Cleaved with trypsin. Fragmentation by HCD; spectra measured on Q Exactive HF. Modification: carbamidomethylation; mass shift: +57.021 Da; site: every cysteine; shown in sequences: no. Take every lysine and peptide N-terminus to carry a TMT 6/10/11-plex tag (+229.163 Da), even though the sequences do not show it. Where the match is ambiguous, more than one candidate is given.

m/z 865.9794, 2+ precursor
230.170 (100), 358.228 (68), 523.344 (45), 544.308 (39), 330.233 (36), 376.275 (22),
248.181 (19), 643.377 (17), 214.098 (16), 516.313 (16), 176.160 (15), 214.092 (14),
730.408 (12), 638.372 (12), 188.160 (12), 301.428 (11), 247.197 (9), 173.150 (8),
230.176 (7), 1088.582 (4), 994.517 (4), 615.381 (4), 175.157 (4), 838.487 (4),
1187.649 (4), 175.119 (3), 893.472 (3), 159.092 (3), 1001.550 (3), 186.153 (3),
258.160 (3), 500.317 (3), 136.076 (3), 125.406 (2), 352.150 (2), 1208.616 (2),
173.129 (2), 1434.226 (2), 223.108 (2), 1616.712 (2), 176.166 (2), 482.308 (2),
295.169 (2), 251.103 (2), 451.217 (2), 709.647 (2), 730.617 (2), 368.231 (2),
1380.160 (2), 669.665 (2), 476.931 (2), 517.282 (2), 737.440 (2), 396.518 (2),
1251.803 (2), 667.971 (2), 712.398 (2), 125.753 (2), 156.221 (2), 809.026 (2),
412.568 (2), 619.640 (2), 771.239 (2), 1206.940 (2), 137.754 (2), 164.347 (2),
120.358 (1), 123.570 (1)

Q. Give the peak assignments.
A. y1 (376.275), y2 (523.344), y3 (638.372), y4 (737.440), y5 (838.487), y6 (1001.550), y7 (1088.582), y8 (1187.649), b1 (358.228), b2 (544.308), b3 (643.377), b4 (730.408), b5 (893.472), b6 (994.517), b8 (1208.616), b4-18 (712.398), a1 (330.233), a2 (516.313), a3 (615.381), internal SY-28 (223.108), internal SY (251.103), internal SYT (352.150), internal VSYT (451.217), imm Y (136.076), imm W (159.092), whole tag (230.170)

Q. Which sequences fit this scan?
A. QWVSYTVDFK
Match probability: 0.99